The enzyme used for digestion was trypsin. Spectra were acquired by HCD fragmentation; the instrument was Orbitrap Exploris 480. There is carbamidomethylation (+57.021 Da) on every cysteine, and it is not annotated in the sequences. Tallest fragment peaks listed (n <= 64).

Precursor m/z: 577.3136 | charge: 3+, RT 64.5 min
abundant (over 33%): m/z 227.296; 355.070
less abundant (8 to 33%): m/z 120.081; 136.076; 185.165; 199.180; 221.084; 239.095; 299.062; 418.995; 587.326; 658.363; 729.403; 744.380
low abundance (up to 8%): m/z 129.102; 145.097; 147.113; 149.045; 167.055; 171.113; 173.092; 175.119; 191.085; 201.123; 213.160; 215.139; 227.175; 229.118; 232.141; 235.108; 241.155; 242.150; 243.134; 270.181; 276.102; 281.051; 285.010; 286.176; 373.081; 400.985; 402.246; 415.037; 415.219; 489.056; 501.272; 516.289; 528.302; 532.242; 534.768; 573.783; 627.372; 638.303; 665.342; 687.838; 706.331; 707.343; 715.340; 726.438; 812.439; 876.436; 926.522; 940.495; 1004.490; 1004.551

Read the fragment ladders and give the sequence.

The neutral mass calculated from the precursor m/z 577.3136 and charge 3+ is 1728.919 Da.

Here is the y series, read from the C-terminus and starting from water plus a proton (19.018):
y1 175.119: +156.101 = R
y2 232.141: +57.022 = G
y4 402.246: +170.105 = a gap that fits A + V, or G + L/I (order open)
y5 516.289: +114.043 = N
y6 587.326: +71.037 = A
y7 658.363: +71.037 = A
y8 729.403: +71.040 = A
y9 876.436: +147.033 = M(+15.99)
y10 1004.490: +128.054 = Q
From the end of the y ladder to the whole peptide (MH+): 725.44 = a stretch of undetermined residues

b series from the N-terminal end, starting value H+ (1.007):
b2 173.092: +172.085 = a gap that fits A + T (order open)
b3 286.176: +113.084 = L/I
b4 415.219: +129.043 = E
b5 528.302: +113.083 = L/I
b6 627.372: +99.070 = V
b7 726.438: +99.066 = V

These steps get as far as {172.085}LELVVQM(+15.99)AAAN{170.105}GR, leaving the gaps open. Any L could be I.

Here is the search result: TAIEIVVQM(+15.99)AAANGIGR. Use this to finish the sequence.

TA weighs 172.085, for the gap of 172.085.
GI weighs 170.106, for the gap of 170.105.
The peptide's calculated mass is 1728.919 Da.

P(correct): 0.99
Explained peaks: 658.363 -> y7, 587.326 -> y6, 729.403 -> y8, 173.092 -> b2, 145.097 -> a2, 876.436 -> y9, 516.289 -> y5, 627.372 -> b6, 528.302 -> b5, 415.219 -> b4, 175.119 -> y1, 1004.490 -> y10, 812.439 -> y9-CH4SO, 232.141 -> y2, 726.438 -> b7, 286.176 -> b3, 940.495 -> y10-CH4SO, 402.246 -> y4